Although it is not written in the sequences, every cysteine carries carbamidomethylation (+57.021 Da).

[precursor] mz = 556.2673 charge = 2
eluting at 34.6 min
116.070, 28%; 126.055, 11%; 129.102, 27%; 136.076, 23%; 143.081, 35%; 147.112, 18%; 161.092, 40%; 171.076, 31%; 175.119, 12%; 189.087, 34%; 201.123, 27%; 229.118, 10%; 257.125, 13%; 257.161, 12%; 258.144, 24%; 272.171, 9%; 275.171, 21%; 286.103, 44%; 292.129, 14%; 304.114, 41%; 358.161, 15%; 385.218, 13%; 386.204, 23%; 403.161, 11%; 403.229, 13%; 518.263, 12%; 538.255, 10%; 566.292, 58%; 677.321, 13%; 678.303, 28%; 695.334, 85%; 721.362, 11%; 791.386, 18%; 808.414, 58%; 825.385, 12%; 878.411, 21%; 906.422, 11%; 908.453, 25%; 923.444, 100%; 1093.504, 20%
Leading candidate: STDIEYQQK
Est. probability: 0.99
Other possibilities: n/a
Modifications: none
Formula: C47H74N12O19
Monoisotopic mass: 1110.5193 Da
Error: +0.7 ppm
Backbone bonds with an ion: 7 of 8
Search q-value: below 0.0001
Protein: Uncharacterized protein (g.35927, A0A1B6EI96)
Protein positions: 132-140
Measured neutral mass: 1110.520 Da
Assignments:
147.112 → y1
275.171 → y2
403.229 → y3
566.292 → y4
695.334 → y5
808.414 → y6
923.444 → y7
189.087 → b2
304.114 → b3
129.102 → y1-18
257.161 → y2-18
258.144 → y2-17
385.218 → y3-18
386.204 → y3-17
677.321 → y5-18
678.303 → y5-17
791.386 → y6-17
906.422 → y7-17
171.076 → b2-18
286.103 → b3-18
161.092 → a2
201.123 → internal-DI-28
229.118 → internal-DI
257.125 → internal-QQ
292.129 → internal-YQ
358.161 → internal-DIE
136.076 → imm Y

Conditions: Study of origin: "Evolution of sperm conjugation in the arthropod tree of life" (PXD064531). Recorded for this sample: organism: Cuerna striata; material: spermatostyles (pooled from several males); extract: SDS-PAGE gel slice, in-gel tryptic digest; fraction: gel slice 2. The peptides result from digestion with trypsin. Mass spectrometer used: Orbitrap Fusion Lumos.